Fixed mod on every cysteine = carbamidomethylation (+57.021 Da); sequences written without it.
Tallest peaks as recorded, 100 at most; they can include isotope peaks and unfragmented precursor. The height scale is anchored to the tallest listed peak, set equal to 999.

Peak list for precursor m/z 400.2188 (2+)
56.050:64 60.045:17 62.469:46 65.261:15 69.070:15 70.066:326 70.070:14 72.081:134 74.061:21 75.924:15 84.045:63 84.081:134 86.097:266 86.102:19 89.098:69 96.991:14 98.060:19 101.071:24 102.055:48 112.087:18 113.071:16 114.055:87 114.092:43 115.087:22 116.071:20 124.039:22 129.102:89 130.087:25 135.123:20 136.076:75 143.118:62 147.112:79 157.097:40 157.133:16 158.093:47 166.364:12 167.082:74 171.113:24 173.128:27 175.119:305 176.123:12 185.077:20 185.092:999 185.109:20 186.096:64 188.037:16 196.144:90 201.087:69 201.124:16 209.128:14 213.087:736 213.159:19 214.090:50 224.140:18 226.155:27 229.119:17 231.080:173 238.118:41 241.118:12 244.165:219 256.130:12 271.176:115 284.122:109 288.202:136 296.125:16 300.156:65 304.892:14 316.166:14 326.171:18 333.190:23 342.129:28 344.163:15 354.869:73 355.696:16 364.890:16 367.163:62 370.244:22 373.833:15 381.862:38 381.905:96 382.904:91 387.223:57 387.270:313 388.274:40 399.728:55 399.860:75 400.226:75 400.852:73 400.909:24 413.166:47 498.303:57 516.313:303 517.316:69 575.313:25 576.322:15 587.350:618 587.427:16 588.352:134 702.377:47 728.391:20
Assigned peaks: 175.119 = y1 +R, 288.202 = y2 +L, 387.270 = y3 +V, 516.313 = y4 +E, 587.350 = y5 +A, 702.377 = y6 +D, 98.060 = b1 +[+26.0157]-A, 213.087 = b2 +D, 284.122 = b3 +A, 413.166 = b4 +E, 158.093 = y1-17, 271.176 = y2-17, 370.244 = y3-17, 498.303 = y4-18, 70.066 = a1, 185.092 = a2, 256.130 = a3, 201.087 = AE internal, 201.124 = EV-28 internal, 213.159 = VL internal, 229.119 = EV internal, 300.156 = AEV internal, 72.081 = imm V, 84.045 = imm E-18, 86.097 = imm L/I, 102.055 = imm E, 112.087 = imm R-17, 176.123 = y1 13C, 186.096 = a2 13C, 214.090 = b2 13C, 388.274 = y3 13C, 517.316 = y4 13C, 588.352 = y5 13C
First choice: [+26.0157]-ADAEVLR
Probability correct: 0.90
Calculated mass: 798.4236 Da
Bond coverage: 6 of 6
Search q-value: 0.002
Protein's organism: Mus musculus

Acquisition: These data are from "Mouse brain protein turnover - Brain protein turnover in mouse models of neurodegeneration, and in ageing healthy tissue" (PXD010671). The sample material stems from Mus musculus. The sample: medium: heavy lysine (13C6-lysine) diet. Proteolysis was carried out with trypsin. Data were collected with HCD fragmentation on Q Exactive.